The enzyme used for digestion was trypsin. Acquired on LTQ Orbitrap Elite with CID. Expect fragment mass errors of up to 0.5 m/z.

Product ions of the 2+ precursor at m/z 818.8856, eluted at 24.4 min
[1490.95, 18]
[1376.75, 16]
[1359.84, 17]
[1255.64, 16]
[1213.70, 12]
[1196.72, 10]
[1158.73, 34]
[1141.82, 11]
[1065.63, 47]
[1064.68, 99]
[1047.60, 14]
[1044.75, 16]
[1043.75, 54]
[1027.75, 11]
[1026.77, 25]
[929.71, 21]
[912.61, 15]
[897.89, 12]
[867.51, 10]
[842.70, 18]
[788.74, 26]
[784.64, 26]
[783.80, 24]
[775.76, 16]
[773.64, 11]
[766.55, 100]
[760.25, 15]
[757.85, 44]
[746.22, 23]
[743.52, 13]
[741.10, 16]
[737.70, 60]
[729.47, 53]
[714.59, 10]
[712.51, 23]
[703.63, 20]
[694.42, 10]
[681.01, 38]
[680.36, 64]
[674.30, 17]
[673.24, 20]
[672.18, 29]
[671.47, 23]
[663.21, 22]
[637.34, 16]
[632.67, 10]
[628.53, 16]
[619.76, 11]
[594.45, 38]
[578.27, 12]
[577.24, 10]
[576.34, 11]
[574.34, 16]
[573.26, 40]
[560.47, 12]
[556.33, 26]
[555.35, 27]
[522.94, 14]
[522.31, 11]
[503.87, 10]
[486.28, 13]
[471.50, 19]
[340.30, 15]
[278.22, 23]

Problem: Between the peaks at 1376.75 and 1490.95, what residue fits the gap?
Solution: It works out to 114.20, which fits asparagine (N) (residue mass 114.04).

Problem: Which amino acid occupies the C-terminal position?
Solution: The residue is lysine (K).

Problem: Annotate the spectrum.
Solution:
y5: 573.26
y6 +R: 729.47
y7 +L: 842.70
y8 +S: 929.71
y9 +N: 1043.75
y10 +D: 1158.73
y12 +SN: 1359.84
y13 2+ +N: 737.70
b2 +YN: 278.22
b5 +SND: 594.45
b9: 1064.68
b12 +PTN: 1376.75
b13 +N: 1490.95
y6-NH3: 712.51
y8-NH3: 912.61
b5-H2O: 576.34
b9-NH3: 1047.60
y12 2+ or a6: 680.36
y5 M+1: 574.34
y9 M+1: 1044.75
b9 M+1: 1065.63

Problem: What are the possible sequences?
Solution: YNSNDNSLRPTNNK
Conf.: 0.99
Alternatives: none

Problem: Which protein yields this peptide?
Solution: Ataxin-2 homolog (Atx2, Q8SWR8), residues 23 to 36.

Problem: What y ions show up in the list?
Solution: y5, y6, y7, y8, y9, y10, y12 and y13.

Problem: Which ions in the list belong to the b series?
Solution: b2, b5, b9, b12 and b13.

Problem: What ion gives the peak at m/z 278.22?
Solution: That peak, m/z 278.22, is b2: the first 2 residues (YN), charge 1+.